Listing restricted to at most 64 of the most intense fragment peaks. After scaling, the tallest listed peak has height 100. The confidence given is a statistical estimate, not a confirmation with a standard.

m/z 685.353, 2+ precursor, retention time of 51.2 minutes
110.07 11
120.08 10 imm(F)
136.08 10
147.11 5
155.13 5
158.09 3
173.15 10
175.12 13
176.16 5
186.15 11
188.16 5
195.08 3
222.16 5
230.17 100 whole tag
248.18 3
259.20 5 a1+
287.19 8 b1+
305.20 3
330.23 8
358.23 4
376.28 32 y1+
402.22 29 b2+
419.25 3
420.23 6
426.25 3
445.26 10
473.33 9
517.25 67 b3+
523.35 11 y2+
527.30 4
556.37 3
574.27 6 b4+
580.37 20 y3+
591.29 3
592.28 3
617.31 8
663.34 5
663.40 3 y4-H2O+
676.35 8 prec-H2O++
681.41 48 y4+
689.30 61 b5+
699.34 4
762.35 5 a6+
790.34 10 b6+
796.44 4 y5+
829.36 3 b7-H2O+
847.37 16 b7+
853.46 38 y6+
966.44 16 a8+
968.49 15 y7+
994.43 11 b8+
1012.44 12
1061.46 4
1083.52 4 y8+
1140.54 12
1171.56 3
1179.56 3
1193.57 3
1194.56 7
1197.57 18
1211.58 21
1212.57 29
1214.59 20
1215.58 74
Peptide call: [+229.1629]-GDDGDTGFK[+229.1629], 99%
Mods: a TMT 6/10/11-plex tag on the N-terminus and a TMT 6/10/11-plex tag on K9 | Formula: C53[13C]8H94N12[15N]2O21 | Calculated monoisotopic mass: 1368.6927 Da | Bond coverage: 8 of 8 | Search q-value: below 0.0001 | Measured neutral mass: 1368.691 Da | Residues whose order the peaks leave open: none

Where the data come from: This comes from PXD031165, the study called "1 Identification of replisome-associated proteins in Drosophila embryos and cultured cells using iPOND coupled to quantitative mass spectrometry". The sample analysed here came from Drosophila melanogaster. Proteins were proteolysed with trypsin. The method of fragmentation was HCD.